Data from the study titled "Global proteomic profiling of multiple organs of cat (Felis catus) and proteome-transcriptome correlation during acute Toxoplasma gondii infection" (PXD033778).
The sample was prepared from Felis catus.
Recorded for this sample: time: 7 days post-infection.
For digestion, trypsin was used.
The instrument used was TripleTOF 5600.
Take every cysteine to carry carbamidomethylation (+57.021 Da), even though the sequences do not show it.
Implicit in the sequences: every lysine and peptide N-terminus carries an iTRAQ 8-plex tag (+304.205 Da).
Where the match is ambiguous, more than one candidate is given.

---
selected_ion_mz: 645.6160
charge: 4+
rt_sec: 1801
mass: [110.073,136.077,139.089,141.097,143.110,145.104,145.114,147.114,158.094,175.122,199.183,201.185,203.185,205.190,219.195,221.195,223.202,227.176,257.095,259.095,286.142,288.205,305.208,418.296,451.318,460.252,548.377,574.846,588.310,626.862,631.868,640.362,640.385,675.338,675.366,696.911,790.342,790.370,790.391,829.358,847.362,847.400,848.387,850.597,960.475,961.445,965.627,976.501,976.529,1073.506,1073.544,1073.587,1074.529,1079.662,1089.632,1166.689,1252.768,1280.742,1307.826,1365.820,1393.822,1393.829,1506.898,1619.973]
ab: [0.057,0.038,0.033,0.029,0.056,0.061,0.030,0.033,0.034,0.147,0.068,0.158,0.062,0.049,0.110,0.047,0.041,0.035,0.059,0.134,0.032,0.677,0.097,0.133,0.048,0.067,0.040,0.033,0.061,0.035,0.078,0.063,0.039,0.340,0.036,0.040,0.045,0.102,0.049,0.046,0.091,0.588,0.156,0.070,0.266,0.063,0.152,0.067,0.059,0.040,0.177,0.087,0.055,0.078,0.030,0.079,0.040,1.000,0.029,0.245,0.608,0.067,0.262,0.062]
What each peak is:
158.094,y1-NH3
175.122,y1
227.176,internal II
286.142,y5-NH3²⁺
288.205,y2
418.296,b1
460.252,y4
574.846,b5-H2O²⁺
588.310,y5
631.868,b6-H2O²⁺
675.338,y6
790.370,y7
847.400,y8
850.597,b2
960.475,y9
965.627,b3
1073.544,y10
1079.662,b4
1166.689,b5
1280.742,b6
1393.829,b7
1506.898,b8
1619.973,b9
Top hit: LKDNSNIILLGDSQGDIR
Conf.: 0.99
Close rivals: none close
Elemental formula: C97[13C]14H191N31[15N]2O36; Theoretical neutral mass: 2578.4540 Da; Error: -7.4 ppm; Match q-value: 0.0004; Protein match: 5'-nucleotidase (NT5C3A, A0ABI7WGX9); Neutral mass: 2578.435 Da; Order not shown by the fragments: G15-D16